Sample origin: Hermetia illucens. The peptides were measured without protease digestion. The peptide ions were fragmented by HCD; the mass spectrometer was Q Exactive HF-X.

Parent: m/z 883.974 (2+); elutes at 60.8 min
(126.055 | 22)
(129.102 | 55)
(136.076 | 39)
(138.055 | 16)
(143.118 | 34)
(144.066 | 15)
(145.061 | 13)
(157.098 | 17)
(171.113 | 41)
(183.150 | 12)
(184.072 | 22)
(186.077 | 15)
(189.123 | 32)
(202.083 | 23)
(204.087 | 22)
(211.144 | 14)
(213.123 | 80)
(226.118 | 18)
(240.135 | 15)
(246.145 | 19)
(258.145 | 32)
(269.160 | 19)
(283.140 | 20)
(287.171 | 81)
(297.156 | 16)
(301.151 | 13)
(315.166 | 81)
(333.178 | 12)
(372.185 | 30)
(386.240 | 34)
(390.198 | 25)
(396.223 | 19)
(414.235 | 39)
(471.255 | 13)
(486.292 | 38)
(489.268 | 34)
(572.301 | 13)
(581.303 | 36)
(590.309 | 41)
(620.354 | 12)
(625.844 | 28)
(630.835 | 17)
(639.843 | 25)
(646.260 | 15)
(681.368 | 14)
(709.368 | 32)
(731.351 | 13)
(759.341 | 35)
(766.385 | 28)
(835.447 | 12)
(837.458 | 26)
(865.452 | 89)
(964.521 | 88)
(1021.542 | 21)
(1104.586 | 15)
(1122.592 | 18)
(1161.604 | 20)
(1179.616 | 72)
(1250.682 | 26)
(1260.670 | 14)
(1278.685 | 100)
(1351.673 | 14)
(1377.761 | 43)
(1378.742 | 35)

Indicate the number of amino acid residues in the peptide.
21 amino acid residues.

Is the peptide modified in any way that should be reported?
No modification to report.

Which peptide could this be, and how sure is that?
SSGLGLGHGVVGTGVVGSGLG
Reliability: 0.99

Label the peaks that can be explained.
1278.685	b15
865.452	b10
964.521	b11
315.166	y4-H2O
1179.616	b14
129.102	internal GV-CO
1377.761	b16
171.113	y2-H2O
590.309	b14(2+)
581.303	b14-H2O(2+)
489.268	y6
189.123	y2
709.368	b8
258.145	internal SGL
372.185	y5-H2O
766.385	b9
1250.682	a15
837.458	b20-H2O(2+)
390.198	y5
639.843	b15(2+)
202.083	internal GSG
184.072	internal GSG-H2O
1021.542	b12
1161.604	b14-H2O
246.145	y3
1122.592	b13
630.835	b15-H2O(2+)
157.098	internal GV
1104.586	b13-H2O
240.135	internal SGL-H2O
681.368	a8
1260.670	b15-H2O
301.151	internal VGSG
572.301	b7
145.061	internal SG
471.255	y6-H2O
333.178	y4

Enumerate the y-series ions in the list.
y2, y3, y4, y5 and y6.

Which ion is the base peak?
The ion b15 gives the peak at m/z 1278.685; it corresponds to the first 15 residues (SSGLGLGHGVVGTGV), charge 1+.